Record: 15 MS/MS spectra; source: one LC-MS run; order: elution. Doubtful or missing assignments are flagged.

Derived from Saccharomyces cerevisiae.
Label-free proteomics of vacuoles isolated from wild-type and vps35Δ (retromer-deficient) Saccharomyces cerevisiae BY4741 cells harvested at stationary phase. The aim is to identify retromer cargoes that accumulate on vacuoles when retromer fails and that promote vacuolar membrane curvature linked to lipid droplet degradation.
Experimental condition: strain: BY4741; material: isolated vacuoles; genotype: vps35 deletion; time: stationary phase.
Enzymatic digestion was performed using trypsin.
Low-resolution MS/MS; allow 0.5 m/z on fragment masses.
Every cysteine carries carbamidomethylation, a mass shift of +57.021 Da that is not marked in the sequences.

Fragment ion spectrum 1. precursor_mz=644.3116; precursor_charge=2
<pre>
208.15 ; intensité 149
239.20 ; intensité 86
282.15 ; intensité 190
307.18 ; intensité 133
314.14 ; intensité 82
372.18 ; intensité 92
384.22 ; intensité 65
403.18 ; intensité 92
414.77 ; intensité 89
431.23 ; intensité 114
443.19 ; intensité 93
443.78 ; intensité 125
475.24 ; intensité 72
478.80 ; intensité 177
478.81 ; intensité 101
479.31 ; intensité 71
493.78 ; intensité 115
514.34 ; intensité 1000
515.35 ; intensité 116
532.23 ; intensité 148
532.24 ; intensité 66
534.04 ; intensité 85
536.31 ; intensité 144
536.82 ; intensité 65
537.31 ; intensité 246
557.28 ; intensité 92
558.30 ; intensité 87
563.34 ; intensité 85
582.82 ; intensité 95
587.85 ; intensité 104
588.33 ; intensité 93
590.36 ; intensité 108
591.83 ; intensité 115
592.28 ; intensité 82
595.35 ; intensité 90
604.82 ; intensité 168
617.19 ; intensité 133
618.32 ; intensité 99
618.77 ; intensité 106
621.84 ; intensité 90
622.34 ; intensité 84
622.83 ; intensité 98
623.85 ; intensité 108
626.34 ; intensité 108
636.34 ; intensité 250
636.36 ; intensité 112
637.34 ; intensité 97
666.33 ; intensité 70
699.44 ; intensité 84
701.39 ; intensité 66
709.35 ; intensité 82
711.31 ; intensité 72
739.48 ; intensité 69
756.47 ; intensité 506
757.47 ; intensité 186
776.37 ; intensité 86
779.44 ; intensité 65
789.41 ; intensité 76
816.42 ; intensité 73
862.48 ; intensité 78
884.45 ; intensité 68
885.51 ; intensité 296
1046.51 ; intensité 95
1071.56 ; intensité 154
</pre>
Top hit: unidentified

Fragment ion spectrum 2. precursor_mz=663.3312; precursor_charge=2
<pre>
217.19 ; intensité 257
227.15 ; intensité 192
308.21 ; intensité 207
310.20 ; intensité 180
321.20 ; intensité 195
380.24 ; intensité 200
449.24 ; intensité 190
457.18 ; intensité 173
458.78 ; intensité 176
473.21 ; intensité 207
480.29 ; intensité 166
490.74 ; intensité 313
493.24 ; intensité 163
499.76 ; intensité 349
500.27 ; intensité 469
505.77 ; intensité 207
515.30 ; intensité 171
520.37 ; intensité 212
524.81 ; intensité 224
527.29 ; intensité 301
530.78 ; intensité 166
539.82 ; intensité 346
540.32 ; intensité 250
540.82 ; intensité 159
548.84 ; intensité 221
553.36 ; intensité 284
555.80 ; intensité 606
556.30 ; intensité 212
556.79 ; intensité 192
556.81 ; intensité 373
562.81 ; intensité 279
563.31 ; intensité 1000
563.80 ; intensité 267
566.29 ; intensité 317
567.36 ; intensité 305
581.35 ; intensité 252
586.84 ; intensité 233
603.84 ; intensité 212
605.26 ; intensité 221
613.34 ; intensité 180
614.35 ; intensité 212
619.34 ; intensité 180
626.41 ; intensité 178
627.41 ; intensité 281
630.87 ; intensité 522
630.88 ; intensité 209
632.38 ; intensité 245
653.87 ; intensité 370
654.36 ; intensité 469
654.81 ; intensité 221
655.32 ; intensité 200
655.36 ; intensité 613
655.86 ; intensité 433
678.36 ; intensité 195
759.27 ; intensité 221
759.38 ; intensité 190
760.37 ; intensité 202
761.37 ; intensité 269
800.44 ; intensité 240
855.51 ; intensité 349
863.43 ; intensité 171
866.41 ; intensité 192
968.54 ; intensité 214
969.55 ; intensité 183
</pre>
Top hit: no reliable match

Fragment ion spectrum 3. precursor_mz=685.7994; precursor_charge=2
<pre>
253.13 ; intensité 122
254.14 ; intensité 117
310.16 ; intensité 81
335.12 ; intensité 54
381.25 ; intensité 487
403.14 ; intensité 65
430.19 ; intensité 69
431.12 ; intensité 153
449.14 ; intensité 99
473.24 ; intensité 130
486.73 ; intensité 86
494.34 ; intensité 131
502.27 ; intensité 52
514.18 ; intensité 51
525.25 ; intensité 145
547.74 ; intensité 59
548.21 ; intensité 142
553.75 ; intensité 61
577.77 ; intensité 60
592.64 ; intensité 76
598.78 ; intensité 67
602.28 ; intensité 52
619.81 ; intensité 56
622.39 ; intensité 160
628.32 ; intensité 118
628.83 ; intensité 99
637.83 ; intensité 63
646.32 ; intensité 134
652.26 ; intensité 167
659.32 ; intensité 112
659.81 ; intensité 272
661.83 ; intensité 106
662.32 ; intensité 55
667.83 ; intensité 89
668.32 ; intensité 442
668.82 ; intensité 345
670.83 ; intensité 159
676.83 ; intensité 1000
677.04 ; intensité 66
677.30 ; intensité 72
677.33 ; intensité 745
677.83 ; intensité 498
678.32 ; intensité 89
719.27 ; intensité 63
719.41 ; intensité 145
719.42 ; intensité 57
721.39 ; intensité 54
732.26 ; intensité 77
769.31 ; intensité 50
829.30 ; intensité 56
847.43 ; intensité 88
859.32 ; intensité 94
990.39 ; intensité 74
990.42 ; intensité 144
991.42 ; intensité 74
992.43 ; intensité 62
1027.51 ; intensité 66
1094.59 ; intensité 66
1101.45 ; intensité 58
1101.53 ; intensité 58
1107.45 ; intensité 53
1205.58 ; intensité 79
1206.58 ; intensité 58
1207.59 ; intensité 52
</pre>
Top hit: no confident match

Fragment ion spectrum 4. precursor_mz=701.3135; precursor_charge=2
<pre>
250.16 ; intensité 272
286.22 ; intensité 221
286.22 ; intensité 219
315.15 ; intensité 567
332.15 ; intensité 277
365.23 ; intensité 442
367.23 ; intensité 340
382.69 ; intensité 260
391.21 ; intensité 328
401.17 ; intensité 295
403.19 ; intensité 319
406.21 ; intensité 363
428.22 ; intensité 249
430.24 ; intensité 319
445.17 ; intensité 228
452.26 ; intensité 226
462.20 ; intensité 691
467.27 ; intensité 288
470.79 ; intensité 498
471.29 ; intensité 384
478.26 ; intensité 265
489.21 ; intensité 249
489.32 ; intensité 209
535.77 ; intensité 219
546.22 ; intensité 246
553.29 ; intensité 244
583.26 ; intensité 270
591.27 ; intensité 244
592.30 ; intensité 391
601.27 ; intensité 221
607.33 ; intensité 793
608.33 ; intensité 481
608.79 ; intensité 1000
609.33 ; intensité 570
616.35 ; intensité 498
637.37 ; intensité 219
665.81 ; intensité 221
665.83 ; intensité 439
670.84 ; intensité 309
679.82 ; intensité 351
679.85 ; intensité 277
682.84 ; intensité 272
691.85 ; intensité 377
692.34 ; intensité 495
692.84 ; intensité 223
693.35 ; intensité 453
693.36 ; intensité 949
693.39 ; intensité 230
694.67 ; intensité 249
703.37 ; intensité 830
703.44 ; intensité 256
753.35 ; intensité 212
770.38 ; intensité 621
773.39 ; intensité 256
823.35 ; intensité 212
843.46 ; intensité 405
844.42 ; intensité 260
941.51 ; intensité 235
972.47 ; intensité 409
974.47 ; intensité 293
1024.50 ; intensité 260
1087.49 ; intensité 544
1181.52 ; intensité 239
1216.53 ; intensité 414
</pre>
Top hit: no peptide assigned

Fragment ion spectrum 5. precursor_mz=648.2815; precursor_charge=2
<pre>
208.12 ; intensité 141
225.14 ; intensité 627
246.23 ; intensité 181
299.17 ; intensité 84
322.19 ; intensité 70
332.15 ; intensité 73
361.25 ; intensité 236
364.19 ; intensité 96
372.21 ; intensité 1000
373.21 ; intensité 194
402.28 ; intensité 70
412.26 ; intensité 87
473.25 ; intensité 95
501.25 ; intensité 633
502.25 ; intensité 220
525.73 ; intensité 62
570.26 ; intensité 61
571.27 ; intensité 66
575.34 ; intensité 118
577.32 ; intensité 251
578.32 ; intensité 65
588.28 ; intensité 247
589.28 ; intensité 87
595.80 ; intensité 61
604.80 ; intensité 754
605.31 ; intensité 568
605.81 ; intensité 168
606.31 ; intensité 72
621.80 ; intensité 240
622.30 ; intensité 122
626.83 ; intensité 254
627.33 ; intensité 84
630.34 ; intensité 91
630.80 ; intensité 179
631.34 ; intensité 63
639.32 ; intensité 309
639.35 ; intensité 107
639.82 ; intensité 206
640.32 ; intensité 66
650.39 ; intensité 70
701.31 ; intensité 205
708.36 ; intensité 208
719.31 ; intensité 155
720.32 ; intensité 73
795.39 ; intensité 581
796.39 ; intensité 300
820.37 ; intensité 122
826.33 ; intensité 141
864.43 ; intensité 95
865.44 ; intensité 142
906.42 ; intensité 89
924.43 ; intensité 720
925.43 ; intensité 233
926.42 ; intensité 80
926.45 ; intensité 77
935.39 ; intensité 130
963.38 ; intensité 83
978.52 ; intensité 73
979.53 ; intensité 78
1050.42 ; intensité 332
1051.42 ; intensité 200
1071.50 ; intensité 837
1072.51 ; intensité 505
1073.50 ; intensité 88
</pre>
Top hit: unknown

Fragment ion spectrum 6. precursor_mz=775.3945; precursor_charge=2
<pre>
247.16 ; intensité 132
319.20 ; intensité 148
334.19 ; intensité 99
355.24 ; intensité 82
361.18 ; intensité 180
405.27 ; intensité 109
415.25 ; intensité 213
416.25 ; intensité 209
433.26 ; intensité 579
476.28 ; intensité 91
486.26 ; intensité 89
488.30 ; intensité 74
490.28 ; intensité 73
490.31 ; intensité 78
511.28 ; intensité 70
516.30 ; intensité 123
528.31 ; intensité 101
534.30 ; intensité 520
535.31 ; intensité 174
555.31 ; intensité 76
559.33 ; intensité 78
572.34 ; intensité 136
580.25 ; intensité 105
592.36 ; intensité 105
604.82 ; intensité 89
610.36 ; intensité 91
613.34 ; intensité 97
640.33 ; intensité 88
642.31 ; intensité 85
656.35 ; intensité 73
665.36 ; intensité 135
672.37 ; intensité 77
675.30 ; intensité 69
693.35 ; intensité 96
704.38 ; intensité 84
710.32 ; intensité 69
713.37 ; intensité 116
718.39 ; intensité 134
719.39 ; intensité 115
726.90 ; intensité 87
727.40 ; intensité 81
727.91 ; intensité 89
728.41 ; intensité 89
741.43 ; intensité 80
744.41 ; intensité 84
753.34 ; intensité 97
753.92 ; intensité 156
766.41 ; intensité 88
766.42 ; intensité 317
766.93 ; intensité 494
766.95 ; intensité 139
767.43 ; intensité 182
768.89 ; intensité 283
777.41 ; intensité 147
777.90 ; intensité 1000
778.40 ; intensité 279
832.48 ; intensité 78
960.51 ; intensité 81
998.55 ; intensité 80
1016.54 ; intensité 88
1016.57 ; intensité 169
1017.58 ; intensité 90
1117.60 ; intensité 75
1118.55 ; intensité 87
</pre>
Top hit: none found

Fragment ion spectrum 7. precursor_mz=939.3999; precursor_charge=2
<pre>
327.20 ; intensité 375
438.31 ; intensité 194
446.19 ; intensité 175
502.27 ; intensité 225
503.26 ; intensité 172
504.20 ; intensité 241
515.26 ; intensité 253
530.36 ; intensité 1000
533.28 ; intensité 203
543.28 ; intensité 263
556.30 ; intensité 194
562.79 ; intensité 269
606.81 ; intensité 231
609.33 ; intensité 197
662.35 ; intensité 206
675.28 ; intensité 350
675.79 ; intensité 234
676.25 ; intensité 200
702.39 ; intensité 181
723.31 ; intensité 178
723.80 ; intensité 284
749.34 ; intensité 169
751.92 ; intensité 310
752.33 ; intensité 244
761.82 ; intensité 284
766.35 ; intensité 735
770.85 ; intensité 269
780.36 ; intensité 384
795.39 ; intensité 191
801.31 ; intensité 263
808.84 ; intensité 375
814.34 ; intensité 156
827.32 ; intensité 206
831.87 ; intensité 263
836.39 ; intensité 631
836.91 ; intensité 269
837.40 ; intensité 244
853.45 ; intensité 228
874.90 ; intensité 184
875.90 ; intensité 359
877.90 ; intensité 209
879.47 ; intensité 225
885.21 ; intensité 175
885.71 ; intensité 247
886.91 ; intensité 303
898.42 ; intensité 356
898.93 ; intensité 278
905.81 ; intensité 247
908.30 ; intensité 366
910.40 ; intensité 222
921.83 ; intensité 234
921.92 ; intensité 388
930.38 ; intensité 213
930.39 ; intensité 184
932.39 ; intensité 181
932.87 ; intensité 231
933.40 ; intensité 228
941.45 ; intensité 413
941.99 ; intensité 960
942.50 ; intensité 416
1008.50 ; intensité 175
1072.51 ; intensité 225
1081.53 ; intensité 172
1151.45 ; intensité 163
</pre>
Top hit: unassigned

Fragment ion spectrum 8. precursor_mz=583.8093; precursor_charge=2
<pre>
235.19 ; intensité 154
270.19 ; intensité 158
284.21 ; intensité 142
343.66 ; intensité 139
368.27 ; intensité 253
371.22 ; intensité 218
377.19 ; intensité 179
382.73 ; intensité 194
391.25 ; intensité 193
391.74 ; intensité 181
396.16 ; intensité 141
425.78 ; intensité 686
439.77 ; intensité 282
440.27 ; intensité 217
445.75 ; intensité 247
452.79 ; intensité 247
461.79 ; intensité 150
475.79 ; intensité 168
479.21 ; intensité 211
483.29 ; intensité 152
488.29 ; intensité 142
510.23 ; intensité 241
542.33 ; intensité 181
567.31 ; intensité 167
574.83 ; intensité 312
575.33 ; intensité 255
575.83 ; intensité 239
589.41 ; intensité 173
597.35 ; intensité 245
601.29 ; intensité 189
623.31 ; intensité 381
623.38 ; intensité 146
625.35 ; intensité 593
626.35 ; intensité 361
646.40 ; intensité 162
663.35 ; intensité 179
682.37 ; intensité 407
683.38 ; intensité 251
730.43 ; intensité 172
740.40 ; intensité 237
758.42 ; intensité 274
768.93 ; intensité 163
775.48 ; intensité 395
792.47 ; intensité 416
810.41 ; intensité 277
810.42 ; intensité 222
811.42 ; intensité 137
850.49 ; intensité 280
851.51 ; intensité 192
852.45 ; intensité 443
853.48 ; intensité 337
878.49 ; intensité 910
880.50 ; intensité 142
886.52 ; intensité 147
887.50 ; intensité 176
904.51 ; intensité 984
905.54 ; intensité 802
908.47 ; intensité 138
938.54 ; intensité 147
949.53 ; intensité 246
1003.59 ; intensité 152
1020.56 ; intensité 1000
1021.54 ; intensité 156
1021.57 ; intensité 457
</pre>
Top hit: no confident match

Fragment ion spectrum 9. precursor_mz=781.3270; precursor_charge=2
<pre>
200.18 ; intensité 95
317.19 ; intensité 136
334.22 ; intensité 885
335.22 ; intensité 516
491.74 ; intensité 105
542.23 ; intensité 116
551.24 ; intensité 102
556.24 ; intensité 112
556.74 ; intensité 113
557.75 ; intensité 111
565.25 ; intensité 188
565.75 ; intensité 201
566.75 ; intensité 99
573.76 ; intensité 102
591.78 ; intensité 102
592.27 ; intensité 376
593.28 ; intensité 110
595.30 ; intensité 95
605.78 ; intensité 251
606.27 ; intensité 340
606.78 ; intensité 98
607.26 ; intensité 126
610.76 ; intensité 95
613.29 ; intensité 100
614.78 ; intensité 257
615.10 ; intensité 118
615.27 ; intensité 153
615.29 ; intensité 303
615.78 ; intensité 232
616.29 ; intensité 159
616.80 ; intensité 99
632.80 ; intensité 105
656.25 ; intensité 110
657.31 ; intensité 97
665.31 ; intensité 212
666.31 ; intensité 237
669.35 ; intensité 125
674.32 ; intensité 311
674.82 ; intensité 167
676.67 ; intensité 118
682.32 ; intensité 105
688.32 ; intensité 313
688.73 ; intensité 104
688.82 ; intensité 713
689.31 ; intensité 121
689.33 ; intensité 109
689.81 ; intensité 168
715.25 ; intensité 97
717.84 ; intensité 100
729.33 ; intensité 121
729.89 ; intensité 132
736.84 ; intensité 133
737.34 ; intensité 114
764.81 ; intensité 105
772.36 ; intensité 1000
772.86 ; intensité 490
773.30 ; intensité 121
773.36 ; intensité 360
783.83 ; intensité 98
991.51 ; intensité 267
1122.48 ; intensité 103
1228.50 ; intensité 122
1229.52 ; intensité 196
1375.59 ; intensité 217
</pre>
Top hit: unknown

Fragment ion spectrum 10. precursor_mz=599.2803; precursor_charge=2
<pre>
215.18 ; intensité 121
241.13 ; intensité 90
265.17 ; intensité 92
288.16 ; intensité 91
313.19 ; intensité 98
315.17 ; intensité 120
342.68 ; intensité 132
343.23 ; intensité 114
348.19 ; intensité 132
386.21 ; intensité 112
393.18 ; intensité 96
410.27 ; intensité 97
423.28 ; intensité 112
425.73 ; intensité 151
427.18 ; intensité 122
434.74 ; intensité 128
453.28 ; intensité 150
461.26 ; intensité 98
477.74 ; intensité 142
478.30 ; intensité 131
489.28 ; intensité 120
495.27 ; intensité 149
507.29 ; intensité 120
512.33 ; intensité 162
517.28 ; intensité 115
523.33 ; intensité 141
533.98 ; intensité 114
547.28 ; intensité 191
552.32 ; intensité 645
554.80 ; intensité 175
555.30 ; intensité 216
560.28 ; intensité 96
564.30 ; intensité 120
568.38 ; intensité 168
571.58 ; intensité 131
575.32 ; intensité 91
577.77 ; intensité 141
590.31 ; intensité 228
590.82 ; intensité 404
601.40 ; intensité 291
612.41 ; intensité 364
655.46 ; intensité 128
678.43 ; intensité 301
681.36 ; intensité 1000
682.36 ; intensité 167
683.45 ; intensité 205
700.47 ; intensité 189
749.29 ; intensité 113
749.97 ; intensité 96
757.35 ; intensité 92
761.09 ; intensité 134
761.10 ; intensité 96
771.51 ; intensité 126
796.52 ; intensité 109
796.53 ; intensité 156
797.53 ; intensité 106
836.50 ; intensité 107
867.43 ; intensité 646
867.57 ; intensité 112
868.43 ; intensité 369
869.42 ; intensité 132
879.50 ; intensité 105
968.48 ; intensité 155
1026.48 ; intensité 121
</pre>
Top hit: ATGTWEETFR
How sure: probable, 90%
Elemental formula: C53H76N14O18
Monoisotopic mass: 1196.5462 Da
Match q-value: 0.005
Order not shown by the fragments: A1-G3, T8-R10
Marked peaks: b4-H2O = 313.19 | y3 = 423.28 | b5 = 517.28 | y4 = 552.32 | parent-H2O++ = 590.31 | y5 = 681.36 | y5 13C = 682.36 | b7-H2O = 757.35 | y6 = 867.43 | y7 = 968.48

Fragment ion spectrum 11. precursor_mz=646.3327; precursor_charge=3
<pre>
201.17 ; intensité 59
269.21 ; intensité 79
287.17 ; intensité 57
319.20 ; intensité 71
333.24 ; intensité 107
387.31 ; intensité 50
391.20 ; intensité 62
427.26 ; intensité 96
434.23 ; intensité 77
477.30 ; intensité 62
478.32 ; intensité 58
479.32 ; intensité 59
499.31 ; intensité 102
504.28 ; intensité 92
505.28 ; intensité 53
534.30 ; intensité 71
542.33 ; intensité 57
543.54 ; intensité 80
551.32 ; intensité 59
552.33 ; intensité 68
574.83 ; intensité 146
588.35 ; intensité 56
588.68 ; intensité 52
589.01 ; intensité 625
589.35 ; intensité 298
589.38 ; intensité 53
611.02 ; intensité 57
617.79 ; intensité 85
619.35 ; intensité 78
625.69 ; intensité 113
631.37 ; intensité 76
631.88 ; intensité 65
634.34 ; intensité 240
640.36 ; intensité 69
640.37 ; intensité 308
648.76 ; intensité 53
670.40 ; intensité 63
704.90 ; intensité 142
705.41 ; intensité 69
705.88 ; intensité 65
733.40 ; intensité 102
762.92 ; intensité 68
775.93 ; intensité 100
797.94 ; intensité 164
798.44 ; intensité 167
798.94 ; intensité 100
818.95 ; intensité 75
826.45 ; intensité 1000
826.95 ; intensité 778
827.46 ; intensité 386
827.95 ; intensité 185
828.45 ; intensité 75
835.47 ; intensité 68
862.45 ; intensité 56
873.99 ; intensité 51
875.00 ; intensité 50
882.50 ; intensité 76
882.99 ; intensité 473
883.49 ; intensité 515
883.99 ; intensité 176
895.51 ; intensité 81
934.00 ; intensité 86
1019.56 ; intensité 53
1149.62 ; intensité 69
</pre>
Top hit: unidentified

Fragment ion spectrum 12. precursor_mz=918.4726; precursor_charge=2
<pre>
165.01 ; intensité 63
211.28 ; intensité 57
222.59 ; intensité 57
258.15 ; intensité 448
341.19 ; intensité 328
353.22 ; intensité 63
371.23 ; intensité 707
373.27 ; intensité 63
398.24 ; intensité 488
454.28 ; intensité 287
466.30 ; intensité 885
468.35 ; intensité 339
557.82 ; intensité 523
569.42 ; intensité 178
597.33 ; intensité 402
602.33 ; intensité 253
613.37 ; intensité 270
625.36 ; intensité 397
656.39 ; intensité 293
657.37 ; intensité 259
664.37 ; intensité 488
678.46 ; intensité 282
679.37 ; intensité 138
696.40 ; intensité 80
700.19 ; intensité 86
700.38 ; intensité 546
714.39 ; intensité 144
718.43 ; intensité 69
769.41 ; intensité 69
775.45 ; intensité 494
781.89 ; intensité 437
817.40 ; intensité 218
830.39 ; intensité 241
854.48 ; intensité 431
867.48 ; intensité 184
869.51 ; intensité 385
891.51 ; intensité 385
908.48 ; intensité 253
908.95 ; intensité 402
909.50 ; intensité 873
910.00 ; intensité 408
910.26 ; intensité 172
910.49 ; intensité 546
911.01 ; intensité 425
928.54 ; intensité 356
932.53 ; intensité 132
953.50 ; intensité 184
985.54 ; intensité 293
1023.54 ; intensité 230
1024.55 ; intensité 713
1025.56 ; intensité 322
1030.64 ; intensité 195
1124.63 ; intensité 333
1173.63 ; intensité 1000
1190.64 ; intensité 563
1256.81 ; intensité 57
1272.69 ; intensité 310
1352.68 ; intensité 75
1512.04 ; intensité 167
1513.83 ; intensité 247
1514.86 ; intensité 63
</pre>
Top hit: QEIIETVANNVVEYSK
How sure: favoured, 80%
Marked peaks: b2 = 258.15 | b3-H2O = 353.22 | b3 = 371.23 | b4-H2O = 466.30 | b5 = 613.37 | y5 = 625.36 | b6-H2O = 696.40 | b6 = 714.39 | y15++ = 854.48 | b8-NH3 = 867.48 | parent-H2O++ = 909.50 | y9 = 1023.54 | y12 = 1352.68

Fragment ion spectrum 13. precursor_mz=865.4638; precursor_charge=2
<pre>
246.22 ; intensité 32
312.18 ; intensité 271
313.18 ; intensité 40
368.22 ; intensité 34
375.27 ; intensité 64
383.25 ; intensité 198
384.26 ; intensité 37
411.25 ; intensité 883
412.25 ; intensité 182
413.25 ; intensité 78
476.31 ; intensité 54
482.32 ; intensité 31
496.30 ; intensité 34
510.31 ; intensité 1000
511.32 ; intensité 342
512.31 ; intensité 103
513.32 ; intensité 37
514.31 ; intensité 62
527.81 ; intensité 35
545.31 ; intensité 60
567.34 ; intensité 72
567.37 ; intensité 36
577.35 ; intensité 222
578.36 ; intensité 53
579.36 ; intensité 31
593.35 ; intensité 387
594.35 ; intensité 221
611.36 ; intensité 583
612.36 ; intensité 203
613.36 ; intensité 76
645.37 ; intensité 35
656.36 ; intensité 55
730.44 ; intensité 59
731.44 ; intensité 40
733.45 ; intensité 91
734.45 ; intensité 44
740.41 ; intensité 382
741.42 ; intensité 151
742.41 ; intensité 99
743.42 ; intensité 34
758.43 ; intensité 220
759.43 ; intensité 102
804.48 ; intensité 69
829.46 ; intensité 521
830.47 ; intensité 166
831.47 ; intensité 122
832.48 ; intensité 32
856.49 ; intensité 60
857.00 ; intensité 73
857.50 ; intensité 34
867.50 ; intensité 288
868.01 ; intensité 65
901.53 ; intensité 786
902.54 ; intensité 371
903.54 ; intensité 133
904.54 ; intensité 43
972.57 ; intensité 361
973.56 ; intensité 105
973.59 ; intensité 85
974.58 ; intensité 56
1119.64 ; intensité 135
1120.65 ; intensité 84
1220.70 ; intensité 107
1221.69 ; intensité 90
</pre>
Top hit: no confident match

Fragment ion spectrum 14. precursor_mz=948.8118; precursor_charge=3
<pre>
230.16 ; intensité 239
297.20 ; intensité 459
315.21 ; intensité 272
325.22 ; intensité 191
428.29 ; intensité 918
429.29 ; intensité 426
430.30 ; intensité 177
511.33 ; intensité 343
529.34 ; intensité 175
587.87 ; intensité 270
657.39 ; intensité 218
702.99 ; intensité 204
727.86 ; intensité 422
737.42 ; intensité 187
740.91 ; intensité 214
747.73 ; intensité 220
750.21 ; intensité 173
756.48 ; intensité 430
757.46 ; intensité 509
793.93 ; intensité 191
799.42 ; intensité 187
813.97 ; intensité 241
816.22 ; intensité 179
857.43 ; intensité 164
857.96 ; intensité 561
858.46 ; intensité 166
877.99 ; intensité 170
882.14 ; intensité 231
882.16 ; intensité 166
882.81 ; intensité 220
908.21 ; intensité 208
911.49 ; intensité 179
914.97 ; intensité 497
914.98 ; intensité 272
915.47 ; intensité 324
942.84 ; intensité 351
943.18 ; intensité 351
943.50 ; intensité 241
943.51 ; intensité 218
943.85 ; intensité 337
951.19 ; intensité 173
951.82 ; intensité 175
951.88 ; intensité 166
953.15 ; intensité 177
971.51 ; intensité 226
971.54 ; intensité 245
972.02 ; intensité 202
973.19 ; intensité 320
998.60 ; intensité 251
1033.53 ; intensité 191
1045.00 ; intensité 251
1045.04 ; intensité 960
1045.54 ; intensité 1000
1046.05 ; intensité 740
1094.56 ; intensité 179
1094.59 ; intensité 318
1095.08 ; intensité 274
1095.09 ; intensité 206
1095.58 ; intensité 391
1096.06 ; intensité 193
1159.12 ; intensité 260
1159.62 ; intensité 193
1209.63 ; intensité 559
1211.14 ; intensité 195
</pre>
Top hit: ISNITQVFIDPDASNPIRESEEEIK
How sure: probable, 90%
Elemental formula: C123H198N32O45
Monoisotopic mass: 2843.4189 Da
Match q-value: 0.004
Order not shown by the fragments: S2-N3, D10-K25
Marked peaks: b3-H2O = 297.20 | b3 = 315.21 | b4 = 428.29 | b5-H2O = 511.33 | b5 = 529.34 | b6 = 657.39 | b7 = 756.48 | y24+++ = 911.49 | y16++ = 914.97 | parent-H2O+++ = 942.84 | y17++ = 971.54 | b9-H2O = 998.60 | y18++ = 1045.04 | y19++ = 1094.59

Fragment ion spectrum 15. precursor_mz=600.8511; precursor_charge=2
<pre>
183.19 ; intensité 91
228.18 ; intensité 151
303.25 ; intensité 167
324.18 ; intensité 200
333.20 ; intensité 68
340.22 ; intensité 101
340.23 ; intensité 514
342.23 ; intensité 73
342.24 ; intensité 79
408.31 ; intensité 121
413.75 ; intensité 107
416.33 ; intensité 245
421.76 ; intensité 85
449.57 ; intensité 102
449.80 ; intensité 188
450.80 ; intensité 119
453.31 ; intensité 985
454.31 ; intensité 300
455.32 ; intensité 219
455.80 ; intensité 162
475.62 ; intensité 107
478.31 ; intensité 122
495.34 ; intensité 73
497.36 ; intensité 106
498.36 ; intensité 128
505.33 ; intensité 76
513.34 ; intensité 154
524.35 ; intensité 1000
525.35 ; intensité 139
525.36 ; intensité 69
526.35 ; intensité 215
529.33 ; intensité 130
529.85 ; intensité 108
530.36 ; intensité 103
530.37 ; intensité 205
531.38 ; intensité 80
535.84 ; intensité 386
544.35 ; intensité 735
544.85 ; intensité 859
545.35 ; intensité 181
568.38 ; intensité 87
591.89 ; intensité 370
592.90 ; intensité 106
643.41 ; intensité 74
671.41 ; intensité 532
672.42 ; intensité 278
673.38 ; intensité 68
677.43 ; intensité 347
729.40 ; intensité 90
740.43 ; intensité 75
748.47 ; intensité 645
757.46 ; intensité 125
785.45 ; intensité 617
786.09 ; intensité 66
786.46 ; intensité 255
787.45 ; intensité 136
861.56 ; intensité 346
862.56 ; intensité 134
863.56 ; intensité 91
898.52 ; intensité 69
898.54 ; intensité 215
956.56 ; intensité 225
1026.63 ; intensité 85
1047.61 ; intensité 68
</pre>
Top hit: DIINESILKR
How sure: uncertain, 50%
Marked peaks: y2 = 303.25 | b3-H2O = 324.18 | b3 = 342.24 | y3 = 416.33 | y4 = 529.33 | b5-NH3 = 568.38 | parent-H2O++ = 591.89 | a7 = 757.46 | b7 = 785.45 | b8 = 898.54 | b9 = 1026.63